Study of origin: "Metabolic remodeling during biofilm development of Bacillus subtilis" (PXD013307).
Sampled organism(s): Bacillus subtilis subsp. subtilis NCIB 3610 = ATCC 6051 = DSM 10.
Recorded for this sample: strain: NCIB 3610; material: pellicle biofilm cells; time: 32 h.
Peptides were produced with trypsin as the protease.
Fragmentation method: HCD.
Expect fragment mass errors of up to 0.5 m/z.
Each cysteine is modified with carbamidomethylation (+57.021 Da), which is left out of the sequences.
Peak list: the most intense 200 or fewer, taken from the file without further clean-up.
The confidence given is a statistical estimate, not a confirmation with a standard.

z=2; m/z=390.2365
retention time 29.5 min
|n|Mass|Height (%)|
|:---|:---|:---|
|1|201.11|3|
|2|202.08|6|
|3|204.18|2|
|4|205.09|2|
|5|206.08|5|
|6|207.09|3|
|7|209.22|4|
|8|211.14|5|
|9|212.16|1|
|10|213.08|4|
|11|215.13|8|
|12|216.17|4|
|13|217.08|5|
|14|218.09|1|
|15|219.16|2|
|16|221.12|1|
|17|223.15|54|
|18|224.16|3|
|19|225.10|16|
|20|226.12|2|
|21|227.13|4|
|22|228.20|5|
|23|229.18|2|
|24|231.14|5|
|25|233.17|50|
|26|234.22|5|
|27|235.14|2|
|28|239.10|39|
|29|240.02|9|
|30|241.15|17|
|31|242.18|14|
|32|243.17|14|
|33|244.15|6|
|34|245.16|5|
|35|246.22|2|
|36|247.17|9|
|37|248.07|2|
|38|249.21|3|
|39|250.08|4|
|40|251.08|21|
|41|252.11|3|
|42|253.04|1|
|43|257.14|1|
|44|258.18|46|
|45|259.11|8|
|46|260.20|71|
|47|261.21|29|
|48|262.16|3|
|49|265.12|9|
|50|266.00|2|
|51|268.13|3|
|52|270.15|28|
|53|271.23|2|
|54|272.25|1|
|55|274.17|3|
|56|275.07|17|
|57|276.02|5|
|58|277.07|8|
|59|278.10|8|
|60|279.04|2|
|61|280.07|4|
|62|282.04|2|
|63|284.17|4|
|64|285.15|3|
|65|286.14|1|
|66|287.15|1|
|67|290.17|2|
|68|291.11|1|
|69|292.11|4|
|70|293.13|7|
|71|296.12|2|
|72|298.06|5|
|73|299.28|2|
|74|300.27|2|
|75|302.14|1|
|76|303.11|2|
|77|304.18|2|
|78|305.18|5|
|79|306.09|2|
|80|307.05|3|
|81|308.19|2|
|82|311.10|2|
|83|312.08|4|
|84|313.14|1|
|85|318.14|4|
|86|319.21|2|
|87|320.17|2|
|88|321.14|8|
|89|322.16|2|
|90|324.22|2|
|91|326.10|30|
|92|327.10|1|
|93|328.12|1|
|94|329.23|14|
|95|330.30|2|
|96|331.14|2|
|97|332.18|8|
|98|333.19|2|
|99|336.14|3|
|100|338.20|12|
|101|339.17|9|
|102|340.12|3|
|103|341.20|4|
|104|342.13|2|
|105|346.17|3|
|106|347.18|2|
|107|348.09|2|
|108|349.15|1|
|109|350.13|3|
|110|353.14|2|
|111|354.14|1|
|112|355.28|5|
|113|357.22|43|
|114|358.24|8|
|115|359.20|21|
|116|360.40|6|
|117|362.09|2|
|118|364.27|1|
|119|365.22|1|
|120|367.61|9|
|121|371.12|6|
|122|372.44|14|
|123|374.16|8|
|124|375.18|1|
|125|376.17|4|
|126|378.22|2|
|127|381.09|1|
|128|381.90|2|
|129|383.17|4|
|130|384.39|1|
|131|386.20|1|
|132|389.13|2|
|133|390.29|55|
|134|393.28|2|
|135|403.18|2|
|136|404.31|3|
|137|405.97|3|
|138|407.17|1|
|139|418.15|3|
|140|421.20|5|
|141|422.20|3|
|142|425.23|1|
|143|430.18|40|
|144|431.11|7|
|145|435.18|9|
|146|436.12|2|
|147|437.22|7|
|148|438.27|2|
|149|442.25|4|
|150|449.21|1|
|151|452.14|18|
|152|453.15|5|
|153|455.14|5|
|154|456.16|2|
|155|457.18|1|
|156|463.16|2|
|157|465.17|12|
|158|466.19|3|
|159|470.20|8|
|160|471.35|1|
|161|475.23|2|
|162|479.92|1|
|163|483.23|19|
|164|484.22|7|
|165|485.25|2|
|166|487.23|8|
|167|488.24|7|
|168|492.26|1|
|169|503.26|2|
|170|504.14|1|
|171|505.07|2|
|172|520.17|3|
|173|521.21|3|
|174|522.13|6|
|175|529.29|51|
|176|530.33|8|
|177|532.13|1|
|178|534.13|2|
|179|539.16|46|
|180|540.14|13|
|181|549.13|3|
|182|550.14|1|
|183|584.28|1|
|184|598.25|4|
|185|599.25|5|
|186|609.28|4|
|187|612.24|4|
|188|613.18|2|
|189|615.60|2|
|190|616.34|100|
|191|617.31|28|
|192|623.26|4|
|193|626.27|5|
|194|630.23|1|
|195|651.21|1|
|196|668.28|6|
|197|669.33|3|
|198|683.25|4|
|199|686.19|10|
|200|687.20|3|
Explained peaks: y(2) (260.20) | y(3) (359.20) | y(4) (430.18) | y(5) (529.29) | y(5)++ (265.12) | y(6) (616.34) | b(2) (251.08) | b(3) (350.13) | b(4) (421.20) | b(5) (520.17) | b(3)-H2O (332.18) | b(4)-H2O (403.18) | a(2) (223.15) | y(3) isotope (360.40) | y(4) isotope (431.11) | y(5) isotope (530.33) | y(6) isotope (617.31)
Plausible peptides:
1) YSVAVIK, probability 0.98
Elemental formula: C37H62N8O10; Monoisotopic mass: 778.4589 Da; Precursor mass error: -0.6 ppm; Share of listed intensity explained: 29%; Neutral mass: 778.458 Da